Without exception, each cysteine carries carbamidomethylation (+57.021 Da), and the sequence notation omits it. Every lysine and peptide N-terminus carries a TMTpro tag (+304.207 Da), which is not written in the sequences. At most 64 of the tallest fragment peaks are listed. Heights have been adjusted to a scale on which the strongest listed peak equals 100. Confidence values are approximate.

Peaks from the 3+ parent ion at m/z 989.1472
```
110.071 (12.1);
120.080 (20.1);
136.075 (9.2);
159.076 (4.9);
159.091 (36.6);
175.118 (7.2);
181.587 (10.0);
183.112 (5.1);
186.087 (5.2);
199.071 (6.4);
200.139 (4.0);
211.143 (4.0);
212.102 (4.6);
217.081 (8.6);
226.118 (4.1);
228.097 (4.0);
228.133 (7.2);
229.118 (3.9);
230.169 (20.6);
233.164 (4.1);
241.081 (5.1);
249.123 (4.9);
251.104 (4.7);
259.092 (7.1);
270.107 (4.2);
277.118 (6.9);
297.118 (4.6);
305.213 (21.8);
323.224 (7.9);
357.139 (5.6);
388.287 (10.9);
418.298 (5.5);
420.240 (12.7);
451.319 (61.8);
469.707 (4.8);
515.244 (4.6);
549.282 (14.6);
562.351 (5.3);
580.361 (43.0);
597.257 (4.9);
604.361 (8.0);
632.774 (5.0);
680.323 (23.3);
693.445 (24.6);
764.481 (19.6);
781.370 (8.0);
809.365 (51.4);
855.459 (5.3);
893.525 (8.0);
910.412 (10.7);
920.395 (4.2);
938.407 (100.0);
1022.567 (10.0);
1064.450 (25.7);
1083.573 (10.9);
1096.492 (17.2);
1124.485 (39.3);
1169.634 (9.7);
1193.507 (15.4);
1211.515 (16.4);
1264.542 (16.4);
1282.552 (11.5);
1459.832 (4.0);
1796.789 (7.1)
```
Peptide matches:
1) DEMEEWSASEANLFEEALEK, very high
Formula: C117[13C]14H199N25[15N]4O46S | Precursor mass error: +0.1 ppm | Share of listed intensity explained: 77% | Bonds covered: 15 of 19 | Protein match: Metastasis-associated protein MTA1 (Mta1, Q8K4B0) | Residues: 283-302 | Taxon: Mus musculus | Precursor neutral mass: 2964.420 Da
Explained peaks: 451.319: y1+; 580.361: y2+; 693.445: y3+; 764.481: y4+; 893.525: y5+; 1022.567: y6+; 1169.634: y7+; 420.240: b1+; 549.282: b2+; 680.323: b3+; 809.365: b4+; 938.407: b5+; 1124.485: b6+; 1211.515: b7+; 1282.552: b8+; 1796.789: b13+; 562.351: y2-H2O+; 920.395: b5-H2O+; 1193.507: b7-H2O+; 1264.542: b8-H2O+; 781.370: a4+; 910.412: a5+; 1096.492: a6+; 159.076: int(SA); 186.087: int(AN); 199.071: int(SE-H2O); 200.139: int(NL-CO); 217.081: int(SE); 228.133: int(NL); 241.081: int(EE-H2O); 249.123: int(FE-CO); 259.092: int(EE); 277.118: int(FE); 120.080: imm(F); 159.091: imm(W); 305.213: cleaved tag

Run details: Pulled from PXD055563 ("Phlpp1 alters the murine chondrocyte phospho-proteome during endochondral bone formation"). The sample comes from Mus musculus. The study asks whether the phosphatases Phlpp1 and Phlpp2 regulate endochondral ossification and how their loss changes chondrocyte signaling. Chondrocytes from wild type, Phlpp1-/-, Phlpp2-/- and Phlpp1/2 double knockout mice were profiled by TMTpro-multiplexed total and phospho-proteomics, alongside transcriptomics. Sample details: material: chondrocytes; extract: total protein (unenriched); fraction: 12. Cleaved with trypsin. The instrument was Orbitrap Fusion Lumos.